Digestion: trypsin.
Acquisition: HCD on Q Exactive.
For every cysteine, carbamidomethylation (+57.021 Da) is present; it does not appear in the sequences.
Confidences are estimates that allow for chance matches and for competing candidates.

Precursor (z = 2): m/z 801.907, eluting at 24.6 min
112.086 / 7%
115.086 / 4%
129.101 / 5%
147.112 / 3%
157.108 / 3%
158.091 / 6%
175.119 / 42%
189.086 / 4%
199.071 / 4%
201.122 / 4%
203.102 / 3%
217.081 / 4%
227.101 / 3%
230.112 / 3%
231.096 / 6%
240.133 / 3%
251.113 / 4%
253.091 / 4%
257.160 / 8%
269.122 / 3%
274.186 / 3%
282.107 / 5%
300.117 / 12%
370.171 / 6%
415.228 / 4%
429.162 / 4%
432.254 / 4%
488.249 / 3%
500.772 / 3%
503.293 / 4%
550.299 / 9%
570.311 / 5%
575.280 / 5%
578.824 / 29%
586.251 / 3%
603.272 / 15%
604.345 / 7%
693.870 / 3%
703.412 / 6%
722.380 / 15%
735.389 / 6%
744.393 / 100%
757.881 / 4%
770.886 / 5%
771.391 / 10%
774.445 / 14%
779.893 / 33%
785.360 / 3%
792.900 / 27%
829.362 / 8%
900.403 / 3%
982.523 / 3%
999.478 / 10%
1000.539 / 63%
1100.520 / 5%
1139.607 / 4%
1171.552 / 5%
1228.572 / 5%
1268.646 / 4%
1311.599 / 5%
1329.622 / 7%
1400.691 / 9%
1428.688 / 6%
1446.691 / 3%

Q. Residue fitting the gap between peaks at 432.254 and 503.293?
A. Gap: 71.039 | Match: alanine (A) | Residue mass: 71.037

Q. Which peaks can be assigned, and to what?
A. 175.12 = y1 +R, 274.19 = y2 +V, 432.25 = y4 +GT, 503.29 = y5 +A, 604.35 = y6 +T, 703.41 = y7 +V, 774.45 = y8 +A, 1000.54 = y10 +PE, 500.77 = y10²⁺, 578.82 = y11²⁺ +R, 693.87 = y13²⁺ +TE, 744.39 = y14²⁺ +T, 217.08 = b2 +DT, 603.27 = b5 +TER, 829.36 = b7 +PE, 900.40 = b8 +A, 999.48 = b9 +V, 1100.52 = b10 +T, 1171.55 = b11 +A, 1228.57 = b12 +G, 1329.62 = b13 +T, 1428.69 = b14 +V, 157.11 = y1-H2O, 158.09 = y1-NH3, 257.16 = y2-NH3, 415.23 = y4-NH3, 982.52 = y10-H2O, 1139.61 = y11-NH3, 570.31 = y11-NH3²⁺, 1268.65 = y12-NH3, 735.39 = y14-H2O²⁺, 199.07 = b2-H2O, 300.12 = b3-H2O, 429.16 = b4-H2O, 586.25 = b5-NH3, 1311.60 = b13-H2O, 189.09 = a2, 575.28 = a5, 1400.69 = a14, 792.90 = precursor-H2O²⁺, 201.12 = VT internal, 203.10 = TT internal, 227.10 = PE internal, 230.11 = TAG internal, 231.10 = TE internal, 488.25 = TTER internal, 112.09 = Imm-R-NH3

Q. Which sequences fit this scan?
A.
1) DTTERPEAVTAGTVR	99%

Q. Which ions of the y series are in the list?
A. y1, y2, y4, y5, y6, y7, y8, y10, y11, y13 and y14.